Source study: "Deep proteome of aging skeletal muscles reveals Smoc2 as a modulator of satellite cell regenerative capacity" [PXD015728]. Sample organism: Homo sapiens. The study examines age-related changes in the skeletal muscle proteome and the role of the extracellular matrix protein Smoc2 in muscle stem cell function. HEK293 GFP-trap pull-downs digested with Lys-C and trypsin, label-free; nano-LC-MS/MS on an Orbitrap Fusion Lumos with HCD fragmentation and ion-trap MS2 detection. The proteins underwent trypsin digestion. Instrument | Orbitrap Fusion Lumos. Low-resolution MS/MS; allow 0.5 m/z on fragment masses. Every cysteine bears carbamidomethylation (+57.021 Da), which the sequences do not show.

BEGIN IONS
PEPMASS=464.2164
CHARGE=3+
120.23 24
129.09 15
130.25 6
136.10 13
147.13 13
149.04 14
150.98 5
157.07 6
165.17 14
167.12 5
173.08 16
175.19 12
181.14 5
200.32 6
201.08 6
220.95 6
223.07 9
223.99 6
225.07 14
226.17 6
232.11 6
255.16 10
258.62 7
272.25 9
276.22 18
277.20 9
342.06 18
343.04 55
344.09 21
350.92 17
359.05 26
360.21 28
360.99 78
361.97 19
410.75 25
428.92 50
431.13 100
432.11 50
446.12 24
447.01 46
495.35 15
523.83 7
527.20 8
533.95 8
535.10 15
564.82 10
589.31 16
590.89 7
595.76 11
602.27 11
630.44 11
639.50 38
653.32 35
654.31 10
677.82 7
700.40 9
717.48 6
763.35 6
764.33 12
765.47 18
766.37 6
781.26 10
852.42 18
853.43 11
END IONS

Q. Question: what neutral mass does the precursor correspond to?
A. 1389.627 Da, obtained as 3 × (m/z − 1.00728).

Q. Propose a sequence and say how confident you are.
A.
1) LSGGSHSYGGESPR (very strong)

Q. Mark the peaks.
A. 639.50 -> y13++, 359.05 -> y3, 852.42 -> y8, 765.47 -> y7, 173.08 -> a2, 495.35 -> y9++, 136.10 -> imm(Y), 175.19 -> y1, 595.76 -> y12++, 602.27 -> y6, 853.43 -> y8 13C, 255.16 -> y2-NH3, 272.25 -> y2, 527.20 -> y5-H2O, 201.08 -> b2, 157.07 -> y1-H2O, 766.37 -> y7 13C

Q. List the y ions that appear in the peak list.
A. y1, y2, y3, y6, y7, y8, y9, y12 and y13.

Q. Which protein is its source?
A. Rap guanine nucleotide exchange factor 1 (RAPGEF1, Q13905), residues 334 to 347.